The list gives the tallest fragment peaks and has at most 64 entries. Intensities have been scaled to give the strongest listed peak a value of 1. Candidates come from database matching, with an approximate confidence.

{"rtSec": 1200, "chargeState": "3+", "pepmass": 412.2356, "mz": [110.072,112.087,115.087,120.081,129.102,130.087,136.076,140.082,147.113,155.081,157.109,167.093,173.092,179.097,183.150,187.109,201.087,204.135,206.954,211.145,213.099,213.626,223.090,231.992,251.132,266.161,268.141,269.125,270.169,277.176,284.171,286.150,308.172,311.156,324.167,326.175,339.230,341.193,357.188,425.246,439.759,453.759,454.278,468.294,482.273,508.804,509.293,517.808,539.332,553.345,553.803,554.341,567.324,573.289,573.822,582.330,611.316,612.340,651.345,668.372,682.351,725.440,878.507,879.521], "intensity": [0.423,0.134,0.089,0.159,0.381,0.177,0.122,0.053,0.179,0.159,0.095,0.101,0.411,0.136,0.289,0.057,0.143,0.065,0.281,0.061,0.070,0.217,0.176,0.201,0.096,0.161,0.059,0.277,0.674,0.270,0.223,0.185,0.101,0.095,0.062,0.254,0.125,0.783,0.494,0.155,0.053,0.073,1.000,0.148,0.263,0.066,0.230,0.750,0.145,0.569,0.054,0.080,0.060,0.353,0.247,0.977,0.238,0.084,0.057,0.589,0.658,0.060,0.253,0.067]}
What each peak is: 147.113 is y1, 878.507 is y7, 439.759 is y7²⁺, 517.808 is y8²⁺, 582.330 is y9²⁺, 201.087 is b2, 357.188 is b3, 179.097 is b3²⁺, 129.102 is y1-H2O, 130.087 is y1-NH3, 508.804 is y8-H2O²⁺, 509.293 is y8-NH3²⁺, 573.822 is y9-NH3²⁺, 173.092 is a2, 112.087 is imm R-NH3, 136.076 is imm Y
Assignment: AEREVYRIAK, probable
Mods: none | Calculated monoisotopic mass: 1233.6830 Da | Mass error: +1.6 ppm | Explained intensity: 31% | Bonds covered: 4 of 9 | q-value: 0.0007 | Neutral mass: 1233.685 Da

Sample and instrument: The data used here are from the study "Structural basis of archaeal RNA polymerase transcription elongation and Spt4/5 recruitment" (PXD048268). Source species: Pyrococcus furiosus. Structure-function study of archaeal RNA polymerase and Spt4/5 in Pyrococcus furiosus. Affinity purification-mass spectrometry compared His-tagged RNA polymerase (rpoD-tagged strain) pulldowns with a His-tag-only control strain to identify interacting proteins, four replicates each. Conditions of this sample: material: His-tag affinity eluate from cell lysate; genotype: His-tagged rpoD (RNA polymerase subunit D); treatment: pulldown bait: His-tagged RNA polymerase; time: 12 hours growth; medium: half-strength SME with yeast extract, peptone, pyruvate; setting: 95 °C, anaerobic. Proteins were proteolysed with trypsin. Tandem mass spectra were obtained on Q Exactive HF.